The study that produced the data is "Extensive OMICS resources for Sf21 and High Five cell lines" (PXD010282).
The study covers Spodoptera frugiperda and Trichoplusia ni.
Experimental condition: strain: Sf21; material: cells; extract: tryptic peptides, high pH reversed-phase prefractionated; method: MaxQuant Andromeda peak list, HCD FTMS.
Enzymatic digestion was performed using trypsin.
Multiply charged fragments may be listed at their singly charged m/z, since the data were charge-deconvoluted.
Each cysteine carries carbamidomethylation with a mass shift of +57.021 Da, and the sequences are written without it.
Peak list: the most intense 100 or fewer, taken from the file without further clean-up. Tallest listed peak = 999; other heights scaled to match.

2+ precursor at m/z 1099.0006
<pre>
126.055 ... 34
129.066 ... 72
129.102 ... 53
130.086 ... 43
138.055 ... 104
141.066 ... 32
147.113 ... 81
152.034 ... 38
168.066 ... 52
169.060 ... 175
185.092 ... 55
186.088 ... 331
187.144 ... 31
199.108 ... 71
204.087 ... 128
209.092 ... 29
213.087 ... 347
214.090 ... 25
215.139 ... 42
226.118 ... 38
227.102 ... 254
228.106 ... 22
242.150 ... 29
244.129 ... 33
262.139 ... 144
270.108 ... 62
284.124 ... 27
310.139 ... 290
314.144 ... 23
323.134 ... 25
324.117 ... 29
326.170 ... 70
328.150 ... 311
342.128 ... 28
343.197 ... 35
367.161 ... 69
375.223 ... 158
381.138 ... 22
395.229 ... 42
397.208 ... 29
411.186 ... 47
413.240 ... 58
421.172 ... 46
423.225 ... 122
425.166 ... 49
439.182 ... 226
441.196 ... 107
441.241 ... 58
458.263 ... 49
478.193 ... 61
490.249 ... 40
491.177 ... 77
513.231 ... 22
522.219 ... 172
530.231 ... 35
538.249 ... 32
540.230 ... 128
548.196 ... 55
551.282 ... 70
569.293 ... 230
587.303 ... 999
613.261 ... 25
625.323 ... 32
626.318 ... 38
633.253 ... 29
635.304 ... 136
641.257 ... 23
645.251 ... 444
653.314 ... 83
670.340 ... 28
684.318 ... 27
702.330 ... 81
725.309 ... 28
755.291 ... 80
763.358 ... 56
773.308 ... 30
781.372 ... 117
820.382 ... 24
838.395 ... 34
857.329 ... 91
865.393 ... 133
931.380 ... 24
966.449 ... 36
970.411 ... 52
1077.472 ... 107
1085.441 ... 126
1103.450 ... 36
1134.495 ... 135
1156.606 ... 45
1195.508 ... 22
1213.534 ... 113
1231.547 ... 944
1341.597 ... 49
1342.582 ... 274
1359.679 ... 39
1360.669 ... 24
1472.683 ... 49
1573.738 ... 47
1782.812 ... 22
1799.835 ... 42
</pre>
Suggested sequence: GQPDPETIQPGPDYDPDLDK - 0.99
Monoisotopic mass: 2195.9859 Da | Precursor mass error: +0.4 ppm | Explained intensity: 75% | Cleavages seen: 15 of 19 | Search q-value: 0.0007 | Neutral mass: 2195.987 Da | Stretches of unproven order: G1-Q2, P3-D4, P5-E6, P12-D13
Fragment matches:
- y1 +K, 147.113
- y2 +D, 262.139
- y3 +L, 375.223
- y4 +D, 490.249
- y5 +P, 587.303
- y6 +D, 702.330
- y7 +Y, 865.393
- y9 +PD, 1077.472
- y10 +G, 1134.495
- y11 +P, 1231.547
- y13 +IQ, 1472.683
- y14 +T, 1573.738
- y16 +PE, 1799.835
- b2 +GQ, 186.088
- b7, 725.309
- b8 +I, 838.395
- b9 +Q, 966.449
- y1-H2O, 129.102
- y1-NH3, 130.086
- y2-H2O, 244.129
- y5-H2O, 569.293
- y6-H2O, 684.318
- y11-H2O, 1213.534
- y12-H2O, 1341.597
- y12-NH3, 1342.582
- y16-NH3, 1782.812
- b2-NH3, 169.060
- b4-NH3, 381.138
- b5-NH3, 478.193
- b8-H2O, 820.382
- int(PD-CO), 185.092
- int(TI-CO), 187.144
- int(PE-CO), 199.108
- int(PE-H2O), 209.092
- int(PD), 213.087
- int(TI), 215.139
- int(QP), 226.118
- int(PE), 227.102
- int(IQ), 242.150
- int(GPD), 270.108
- int(PDP), 310.139
- int(DPE-H2O), 324.117
- int(PDL), 326.170
- int(PET), 328.150
- int(DPE), 342.128
- int(TIQ), 343.197
- int(PGPD), 367.161
- int(PDPE), 439.182
- int(DPDL), 441.196
- int(PDYD), 491.177
- int(PDPET), 540.230
- int(PGPDYD), 645.251
- int(PDPETI), 653.314
- int(PD) iso1, 214.090
- int(PE) iso1, 228.106